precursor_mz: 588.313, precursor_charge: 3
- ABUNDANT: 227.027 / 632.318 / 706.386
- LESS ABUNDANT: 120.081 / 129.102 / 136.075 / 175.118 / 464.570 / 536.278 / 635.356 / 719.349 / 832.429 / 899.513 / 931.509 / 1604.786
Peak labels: 129.10 (a1), 175.12 (y1), 536.28 (b4), 632.32 (y5), 635.36 (b5), 706.39 (b6), 719.35 (y6), 832.43 (y7), 931.51 (b8)
What it could be:
- [+43.0058]-LLEHVAPQLSPSC[+57.0215]LR [80%]

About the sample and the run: Organism: Homo sapiens. Sample details: strain: HepG2-NTCP-K7; material: cell extract; time: 5 min; extract: streptavidin bead pull-down, urea elution. Peptides were produced with trypsin as the protease. Instrument = Orbitrap Exploris 480; fragmentation = HCD.